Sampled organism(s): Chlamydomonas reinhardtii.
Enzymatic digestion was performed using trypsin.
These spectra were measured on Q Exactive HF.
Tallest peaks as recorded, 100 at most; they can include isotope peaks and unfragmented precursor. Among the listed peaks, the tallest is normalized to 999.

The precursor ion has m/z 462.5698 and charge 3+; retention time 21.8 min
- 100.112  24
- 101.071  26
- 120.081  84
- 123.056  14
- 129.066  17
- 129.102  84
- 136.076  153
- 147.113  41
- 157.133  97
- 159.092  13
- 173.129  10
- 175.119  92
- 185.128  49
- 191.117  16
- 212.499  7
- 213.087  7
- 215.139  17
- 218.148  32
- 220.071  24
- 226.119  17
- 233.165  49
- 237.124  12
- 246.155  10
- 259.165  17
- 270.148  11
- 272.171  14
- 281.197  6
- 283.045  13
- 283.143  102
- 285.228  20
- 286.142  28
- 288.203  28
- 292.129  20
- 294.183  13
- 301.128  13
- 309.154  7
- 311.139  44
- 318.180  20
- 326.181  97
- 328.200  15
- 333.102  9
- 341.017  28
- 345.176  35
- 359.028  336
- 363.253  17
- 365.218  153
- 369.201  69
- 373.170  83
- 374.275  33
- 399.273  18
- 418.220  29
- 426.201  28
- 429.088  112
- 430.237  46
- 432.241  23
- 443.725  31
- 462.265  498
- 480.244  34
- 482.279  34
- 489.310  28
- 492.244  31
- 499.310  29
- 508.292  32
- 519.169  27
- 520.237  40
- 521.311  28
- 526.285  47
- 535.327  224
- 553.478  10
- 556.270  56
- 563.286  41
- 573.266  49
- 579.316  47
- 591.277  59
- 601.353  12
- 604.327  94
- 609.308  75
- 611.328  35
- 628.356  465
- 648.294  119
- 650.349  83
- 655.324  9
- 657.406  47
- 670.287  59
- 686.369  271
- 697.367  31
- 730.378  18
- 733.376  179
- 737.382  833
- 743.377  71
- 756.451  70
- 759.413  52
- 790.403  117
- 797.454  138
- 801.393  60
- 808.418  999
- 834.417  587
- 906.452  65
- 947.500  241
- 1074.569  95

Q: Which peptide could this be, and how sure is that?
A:
1) GAYFLTEDDKVK (99%)

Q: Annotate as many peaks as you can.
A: 101.071 [a2]; 120.081 [immonium F]; 129.066 [b2]; 129.102 [y1-H2O]; 136.076 [immonium Y]; 147.113 [y1]; 292.129 [b3]; 374.275 [y3]; 489.310 [y4]; 604.327 [y5]; 733.376 [y6]; 834.417 [y7]; 947.500 [y8]

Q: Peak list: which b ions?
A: b2 and b3.

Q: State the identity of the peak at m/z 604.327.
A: At m/z 604.327 the ion is y5, which denotes the last 5 residues (DDKVK), charge 1+.